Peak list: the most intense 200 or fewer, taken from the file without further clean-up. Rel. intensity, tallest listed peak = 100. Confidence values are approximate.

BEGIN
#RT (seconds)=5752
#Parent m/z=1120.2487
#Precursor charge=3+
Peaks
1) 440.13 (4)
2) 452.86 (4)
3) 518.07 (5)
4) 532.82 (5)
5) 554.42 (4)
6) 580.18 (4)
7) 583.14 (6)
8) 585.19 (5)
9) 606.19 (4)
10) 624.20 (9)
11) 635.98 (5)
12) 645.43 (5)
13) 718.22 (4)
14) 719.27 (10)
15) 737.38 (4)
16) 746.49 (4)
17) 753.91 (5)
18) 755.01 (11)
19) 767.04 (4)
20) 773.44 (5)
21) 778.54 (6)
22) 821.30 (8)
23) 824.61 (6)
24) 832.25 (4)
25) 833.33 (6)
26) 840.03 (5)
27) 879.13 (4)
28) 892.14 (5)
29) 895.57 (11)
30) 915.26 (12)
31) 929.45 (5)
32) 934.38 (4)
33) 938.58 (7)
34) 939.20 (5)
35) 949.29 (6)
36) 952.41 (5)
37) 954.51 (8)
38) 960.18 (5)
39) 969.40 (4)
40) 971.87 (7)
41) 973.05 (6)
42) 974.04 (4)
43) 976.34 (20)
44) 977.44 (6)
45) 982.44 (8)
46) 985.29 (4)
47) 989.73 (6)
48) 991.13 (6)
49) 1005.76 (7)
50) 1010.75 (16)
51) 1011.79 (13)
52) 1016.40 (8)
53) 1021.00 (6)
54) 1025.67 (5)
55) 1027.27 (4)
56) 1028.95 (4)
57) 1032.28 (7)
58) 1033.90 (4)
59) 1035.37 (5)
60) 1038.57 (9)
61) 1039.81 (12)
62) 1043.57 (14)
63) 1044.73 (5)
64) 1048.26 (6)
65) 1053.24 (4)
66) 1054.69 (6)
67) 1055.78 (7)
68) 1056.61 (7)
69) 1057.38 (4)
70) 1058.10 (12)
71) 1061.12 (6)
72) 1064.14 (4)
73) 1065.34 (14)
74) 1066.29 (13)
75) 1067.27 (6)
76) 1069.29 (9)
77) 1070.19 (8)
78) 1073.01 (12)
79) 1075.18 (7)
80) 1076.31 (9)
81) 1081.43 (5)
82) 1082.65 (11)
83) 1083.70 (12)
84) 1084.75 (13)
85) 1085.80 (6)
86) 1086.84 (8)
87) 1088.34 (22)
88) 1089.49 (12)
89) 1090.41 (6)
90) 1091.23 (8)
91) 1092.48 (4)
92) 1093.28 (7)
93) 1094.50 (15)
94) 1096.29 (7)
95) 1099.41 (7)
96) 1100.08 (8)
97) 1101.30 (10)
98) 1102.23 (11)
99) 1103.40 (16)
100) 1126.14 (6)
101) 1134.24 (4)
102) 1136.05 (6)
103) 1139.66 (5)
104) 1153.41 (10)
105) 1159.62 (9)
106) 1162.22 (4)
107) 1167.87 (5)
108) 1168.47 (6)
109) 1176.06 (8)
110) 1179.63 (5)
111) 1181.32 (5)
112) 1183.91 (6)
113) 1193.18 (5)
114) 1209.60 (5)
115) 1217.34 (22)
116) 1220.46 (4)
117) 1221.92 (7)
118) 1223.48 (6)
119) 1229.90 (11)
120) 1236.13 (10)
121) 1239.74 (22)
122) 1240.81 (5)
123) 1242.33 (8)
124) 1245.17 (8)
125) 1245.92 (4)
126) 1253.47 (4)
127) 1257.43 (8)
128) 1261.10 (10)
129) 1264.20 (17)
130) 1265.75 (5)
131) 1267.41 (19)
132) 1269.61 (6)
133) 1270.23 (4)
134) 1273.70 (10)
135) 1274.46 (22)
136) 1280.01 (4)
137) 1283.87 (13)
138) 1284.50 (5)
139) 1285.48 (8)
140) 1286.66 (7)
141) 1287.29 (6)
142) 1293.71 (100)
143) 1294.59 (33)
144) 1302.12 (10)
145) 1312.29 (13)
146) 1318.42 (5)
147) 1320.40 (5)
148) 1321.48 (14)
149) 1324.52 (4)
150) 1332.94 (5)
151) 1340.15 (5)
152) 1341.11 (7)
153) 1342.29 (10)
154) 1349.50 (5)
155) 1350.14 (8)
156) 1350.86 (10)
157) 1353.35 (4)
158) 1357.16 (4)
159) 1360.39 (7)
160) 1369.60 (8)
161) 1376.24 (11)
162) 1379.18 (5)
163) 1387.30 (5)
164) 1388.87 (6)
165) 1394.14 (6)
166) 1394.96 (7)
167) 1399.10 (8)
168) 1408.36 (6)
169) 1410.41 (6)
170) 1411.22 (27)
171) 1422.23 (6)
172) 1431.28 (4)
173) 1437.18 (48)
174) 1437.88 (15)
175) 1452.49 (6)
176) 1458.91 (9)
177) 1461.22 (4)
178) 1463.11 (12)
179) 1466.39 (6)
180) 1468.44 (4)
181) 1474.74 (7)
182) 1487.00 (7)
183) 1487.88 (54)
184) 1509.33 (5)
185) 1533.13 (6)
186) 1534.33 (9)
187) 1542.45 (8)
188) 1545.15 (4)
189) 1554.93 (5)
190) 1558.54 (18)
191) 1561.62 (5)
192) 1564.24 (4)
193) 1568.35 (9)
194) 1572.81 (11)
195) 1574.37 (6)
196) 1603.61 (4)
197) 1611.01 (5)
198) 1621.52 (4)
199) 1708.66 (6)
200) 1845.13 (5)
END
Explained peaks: 773.44 [b8], 976.34 [y9], 977.44 [y9 iso1], 1236.13 [b23²⁺ or y22-H2O²⁺], 1245.17 [y22²⁺], 1264.20 [b24²⁺], 1293.71 [y23²⁺], 1350.14 [y24²⁺], 1437.18 [y26²⁺], 1487.88 [y27²⁺], 1572.81 [y29²⁺]
Assignment: LTGLTSSIPDMILGHLFSQEELSGN[Deamidated]SELIQK
P(correct): 45%
Other possibilities: LTGLTSSIPDMILGHLFSQEELSGNSELIQ[Deamidated]K (prob. 30%); LTGLTSSIPDMILGHLFSQ[Deamidated]EELSGNSELIQK (prob. 5%)
Neutral mass: 3357.724 Da

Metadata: Proteins were cut into peptides with trypsin. Precursors were fragmented using CID. Fragments were measured at unit resolution, so match them within 0.5 m/z.